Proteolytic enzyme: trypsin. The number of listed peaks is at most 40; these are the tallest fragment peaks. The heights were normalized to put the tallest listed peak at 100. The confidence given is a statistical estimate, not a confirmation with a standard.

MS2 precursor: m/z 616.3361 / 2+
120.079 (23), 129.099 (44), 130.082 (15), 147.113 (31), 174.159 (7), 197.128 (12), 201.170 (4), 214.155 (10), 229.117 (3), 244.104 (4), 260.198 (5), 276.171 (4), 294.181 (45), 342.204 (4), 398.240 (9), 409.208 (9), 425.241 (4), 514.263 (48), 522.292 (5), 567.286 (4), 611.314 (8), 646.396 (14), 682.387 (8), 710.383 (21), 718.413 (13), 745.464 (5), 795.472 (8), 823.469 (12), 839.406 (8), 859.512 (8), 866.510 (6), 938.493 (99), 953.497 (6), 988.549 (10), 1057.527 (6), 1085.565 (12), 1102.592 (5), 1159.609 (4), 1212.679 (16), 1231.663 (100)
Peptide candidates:
  IREDPVLDFK (prob. 0.99)
Calculated monoisotopic mass: 1230.6608 Da | Precursor mass error: -2.6 ppm | Bonds covered: 6 of 9 | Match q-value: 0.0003 | Precursor neutral mass: 1230.658 Da | Order not fixed by the main ion series: I1-D4
Interpreted peaks: 120.08 = imm. F, 147.11 = y1+, 197.13 = internal PV, 229.12 = internal LD, 276.17 = y2-H2O+, 294.18 = y2+, 409.21 = y3+, 425.24 = internal DPVL, 514.26 = b4+, 522.29 = y4+, 611.31 = b5+, 682.39 = a6+, 710.38 = b6+, 718.41 = y6+, 795.47 = a7+, 823.47 = b7+, 938.49 = b8+, 1085.57 = b9+, 1231.66 = prec+